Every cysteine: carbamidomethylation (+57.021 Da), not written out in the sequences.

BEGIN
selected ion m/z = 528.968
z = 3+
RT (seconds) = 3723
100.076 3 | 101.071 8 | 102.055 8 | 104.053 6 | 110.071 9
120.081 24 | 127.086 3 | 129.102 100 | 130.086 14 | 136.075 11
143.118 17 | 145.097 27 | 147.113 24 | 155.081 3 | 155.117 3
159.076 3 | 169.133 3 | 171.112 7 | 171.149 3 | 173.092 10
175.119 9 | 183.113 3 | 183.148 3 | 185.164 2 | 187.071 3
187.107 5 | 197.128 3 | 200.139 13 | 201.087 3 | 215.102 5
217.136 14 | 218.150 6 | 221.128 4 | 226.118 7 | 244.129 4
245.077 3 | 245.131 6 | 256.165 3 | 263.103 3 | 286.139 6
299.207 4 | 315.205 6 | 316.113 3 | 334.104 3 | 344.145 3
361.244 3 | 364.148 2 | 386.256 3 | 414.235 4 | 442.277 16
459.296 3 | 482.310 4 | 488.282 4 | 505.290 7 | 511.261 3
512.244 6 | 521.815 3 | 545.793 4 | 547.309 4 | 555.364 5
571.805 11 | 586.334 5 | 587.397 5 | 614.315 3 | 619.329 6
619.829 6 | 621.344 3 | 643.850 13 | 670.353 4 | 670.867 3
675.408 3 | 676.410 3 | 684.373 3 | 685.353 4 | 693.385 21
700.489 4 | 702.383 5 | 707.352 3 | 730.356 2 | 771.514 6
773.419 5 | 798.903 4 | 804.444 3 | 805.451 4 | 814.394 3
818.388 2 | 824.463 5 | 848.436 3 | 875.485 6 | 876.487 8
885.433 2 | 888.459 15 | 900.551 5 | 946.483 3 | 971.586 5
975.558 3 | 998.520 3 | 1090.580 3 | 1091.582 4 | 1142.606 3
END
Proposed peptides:
#1 TLAQAEAEAKAIQLK | 75%
#2 something unlisted | 25%
Precursor neutral mass: 1583.882 Da
Peak labels:
y1+ +K	147.113
y7+	771.514
y7++	386.256
y8+ +E	900.551
y9+ +A	971.586
y11++ +AE	586.334
b4+	414.235
b6+ +AE	614.315
b7+ +A	685.353
b8+ +E	814.394
b9+ +A	885.433
y1-H2O+	129.102
y1-NH3+	130.086
b2-H2O+	197.128
Imm-Q	101.071
Imm-E	102.055

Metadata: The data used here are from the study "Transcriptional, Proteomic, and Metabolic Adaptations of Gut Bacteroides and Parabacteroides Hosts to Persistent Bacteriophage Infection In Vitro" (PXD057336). Protein cleavage by trypsin. Fragmentation by HCD; spectra measured on Orbitrap Exploris 480.